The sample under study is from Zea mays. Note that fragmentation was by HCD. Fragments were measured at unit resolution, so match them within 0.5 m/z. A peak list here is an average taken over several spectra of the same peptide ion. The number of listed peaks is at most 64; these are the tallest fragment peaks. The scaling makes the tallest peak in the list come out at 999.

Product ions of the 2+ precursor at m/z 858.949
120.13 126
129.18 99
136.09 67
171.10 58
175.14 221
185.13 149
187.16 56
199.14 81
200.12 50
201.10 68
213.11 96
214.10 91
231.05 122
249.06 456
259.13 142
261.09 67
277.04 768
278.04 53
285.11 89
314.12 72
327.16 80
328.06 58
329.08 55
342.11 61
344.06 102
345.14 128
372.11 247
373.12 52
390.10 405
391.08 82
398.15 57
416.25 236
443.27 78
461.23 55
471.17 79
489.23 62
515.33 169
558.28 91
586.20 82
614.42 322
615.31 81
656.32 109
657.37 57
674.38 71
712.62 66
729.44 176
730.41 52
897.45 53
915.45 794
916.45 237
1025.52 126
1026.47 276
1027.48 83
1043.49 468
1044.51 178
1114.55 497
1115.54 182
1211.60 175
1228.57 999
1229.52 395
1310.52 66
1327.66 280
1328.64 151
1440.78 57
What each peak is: y1 175.14, y3 345.14, y4 416.25, y5 515.33, y6 614.42, y7 729.44, y9 915.45, y10 1043.49, y11 1114.55, y11(2+) 558.28, y12 1228.57, y13 1327.66, y14 1440.78, b2 277.04, b3 390.10, b4 489.23, b6 674.38, y3-18 327.16, y4-18 398.15, y9-18 897.45, y10-18 1025.52, y10-17 1026.47, y12-17 1211.60, b2-18 259.13, b3-18 372.11, b4-18 471.17, b5-17 586.20, b6-18 656.32, a2 249.06, a4 461.23, immonium F 120.13, b3 13C 391.08, y6 13C 615.31, y7 13C 730.41, y9 13C 916.45, y10-17 13C 1027.48, y10 13C 1044.51, y11 13C 1115.54, y12 13C 1229.52, y13 13C 1328.64
Top hit: EFLVNAQGEDVVAGIR (99%)
Modified residues: none
Calculated mass: 1715.8842 Da
Explained intensity: 84%
Bond coverage: 12 of 15